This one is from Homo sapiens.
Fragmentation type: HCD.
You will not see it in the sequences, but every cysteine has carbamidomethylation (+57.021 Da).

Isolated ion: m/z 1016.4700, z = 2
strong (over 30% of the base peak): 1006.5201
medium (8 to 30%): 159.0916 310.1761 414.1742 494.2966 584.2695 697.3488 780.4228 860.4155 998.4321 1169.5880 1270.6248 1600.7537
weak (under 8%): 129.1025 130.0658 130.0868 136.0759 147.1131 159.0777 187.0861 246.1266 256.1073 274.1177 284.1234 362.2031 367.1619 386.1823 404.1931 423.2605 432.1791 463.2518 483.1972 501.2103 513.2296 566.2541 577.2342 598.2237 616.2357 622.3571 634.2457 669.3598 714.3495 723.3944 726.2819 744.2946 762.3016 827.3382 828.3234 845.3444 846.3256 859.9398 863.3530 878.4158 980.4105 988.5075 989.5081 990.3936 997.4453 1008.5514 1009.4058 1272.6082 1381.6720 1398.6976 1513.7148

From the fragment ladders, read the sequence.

With m/z 1016.4700 and charge 2+, the precursor has a neutral mass of 2030.925 Da.

y series from the C-terminal end, starting value H2O + H+ (19.018):
y1 147.1131: +128.0953 = K
y2 310.1761: +163.0630 = Y
y3 423.2605: +113.0844 = L/I
y4 494.2966: +71.0361 = A
y5 622.3571: +128.0605 = Q
y6 723.3944: +101.0373 = T
y7 780.4228: +57.0284 = G
y9 1006.5201: +226.0973 = a gap, perhaps E + P
y10 1169.5880: +163.0679 = Y
y11 1270.6248: +101.0368 = T
y12 1398.6976: +128.0728 = Q
y13 1513.7148: +115.0172 = D
y14 1600.7537: +87.0389 = S
Last y -> MH+ (whole peptide): 431.18 = a stretch that the mass alone does not identify

Reading the b ions from the N-terminus, with a proton (1.007) as the start:
b2 159.0777: +158.0704 = a gap, perhaps A + S, or G + T
b ion 634.2457: +475.1680 = a stretch that the mass alone does not identify
b ion 762.3016: +128.0559 = Q
b ion 863.3530: +101.0514 = T

Across the two ladders, b 159.0777 to the complement of y 1600.7537: 273.11 = a gap, perhaps C(+57.02) + L/I, or S + W

So far the sequence reads [158.0704][273.11]SDQTY[226.0973]GTQALYK, with masses in place of the unread parts. L stands for leucine or isoleucine, which have the same mass.

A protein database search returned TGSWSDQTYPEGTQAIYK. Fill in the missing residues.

- TG: calculated 158.069, observed 158.0704
- SW: calculated 273.111, observed 273.11
- PE: calculated 226.095, observed 226.0973
The peptide's calculated mass is 2030.922 Da.

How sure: 0.99
Labelled peaks: 1006.5201 [y9]; 1169.5880 [y10]; 159.0916 [imm(W)]; 1270.6248 [y11]; 310.1761 [y2]; 584.2695 [internal-PEGTQA]; 780.4228 [y7]; 1600.7537 [y14]; 414.1742 [b4-H2O]; 494.2966 [y4]; 1513.7148 [y13]; 845.3444 [b8-H2O]; 147.1131 [y1]; 274.1177 [internal-SW]; 501.2103 [b5-H2O]; 136.0759 [imm(Y)]; 1398.6976 [y12]; 846.3256 [b8-NH3]; 159.0777 [b2]; 129.1025 [y1-H2O]; 762.3016 [b7]; 989.5081 [y9-NH3]; 634.2457 [b6]; 1381.6720 [y12-NH3]; 423.2605 [y3]; 863.3530 [b8]; 513.2296 [internal-PEGTQ]; 256.1073 [internal-SW-H2O]; 622.3571 [y5]; 988.5075 [y9-H2O]; 616.2357 [b6-H2O]; 1009.4058 [b9-NH3]; 723.3944 [y6]; 130.0868 [y1-NH3]; 744.2946 [b7-H2O]; 284.1234 [internal-PEG]